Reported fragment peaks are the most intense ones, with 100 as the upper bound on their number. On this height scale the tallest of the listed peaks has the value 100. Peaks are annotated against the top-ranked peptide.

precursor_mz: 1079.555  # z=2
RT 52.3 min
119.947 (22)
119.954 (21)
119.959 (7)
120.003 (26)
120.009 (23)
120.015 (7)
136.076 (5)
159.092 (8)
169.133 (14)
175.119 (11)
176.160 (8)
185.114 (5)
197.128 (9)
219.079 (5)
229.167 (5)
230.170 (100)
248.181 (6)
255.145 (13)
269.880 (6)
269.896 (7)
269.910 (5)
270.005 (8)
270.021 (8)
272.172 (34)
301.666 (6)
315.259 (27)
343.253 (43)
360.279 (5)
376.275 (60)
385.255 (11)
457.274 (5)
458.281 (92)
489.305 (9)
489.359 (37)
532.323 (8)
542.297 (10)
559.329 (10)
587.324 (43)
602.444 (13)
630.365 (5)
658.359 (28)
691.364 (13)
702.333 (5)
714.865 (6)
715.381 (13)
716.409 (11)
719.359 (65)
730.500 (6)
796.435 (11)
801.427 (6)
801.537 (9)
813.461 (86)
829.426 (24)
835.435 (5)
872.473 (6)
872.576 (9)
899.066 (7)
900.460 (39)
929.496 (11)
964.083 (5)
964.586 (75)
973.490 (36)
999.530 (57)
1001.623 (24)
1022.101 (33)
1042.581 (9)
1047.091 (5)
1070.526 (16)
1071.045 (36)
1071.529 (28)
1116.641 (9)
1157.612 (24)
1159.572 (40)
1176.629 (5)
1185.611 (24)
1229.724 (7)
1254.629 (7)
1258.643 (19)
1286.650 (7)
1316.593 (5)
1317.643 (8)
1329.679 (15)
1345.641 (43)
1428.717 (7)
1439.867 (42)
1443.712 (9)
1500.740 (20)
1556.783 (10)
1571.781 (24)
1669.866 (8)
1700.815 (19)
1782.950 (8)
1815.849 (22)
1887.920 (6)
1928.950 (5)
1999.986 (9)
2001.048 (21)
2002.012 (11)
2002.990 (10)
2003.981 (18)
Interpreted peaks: 230.17: whole tag; 458.28: b2; 813.46: y7; 999.53: b8; 1345.64: b10; 343.25: b1; 587.32: b3; 1159.57: y9; 900.46: b7; 1071.05: prec-NH3++; 973.49: y8; 272.17: y2; 658.36: b4; 315.26: a1; 1157.61: a9; 1185.61: b9; 829.43: b6; 1571.78: y14; 1815.85: y16; 1500.74: y13; 1700.82: y15; 1258.64: y10; 1329.68: y11; 255.15: y2-NH3; 715.38: b5; 716.41: y6; 175.12: y1; 385.26: y3; 796.44: y7-NH3; 559.33: a3; 542.30: PPSFL internal; 1443.71: y12; 1317.64: a10; 159.09: imm(W); 532.32: y4; 801.43: a6; 630.37: a4
Likeliest peptide: [+229.1629]-IDEAGNAVWC[+57.0215]PPSFLPR
Reliability: confident
Cleavages seen: 15 of 16
Order not shown by the fragments: P12-S13

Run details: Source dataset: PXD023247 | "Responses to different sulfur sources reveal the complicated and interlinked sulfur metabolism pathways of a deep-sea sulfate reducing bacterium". The analysed material came from Oceanidesulfovibrio marinus. Proteolysis: trypsin. Note that the data were acquired on Q Exactive Plus with HCD fragmentation.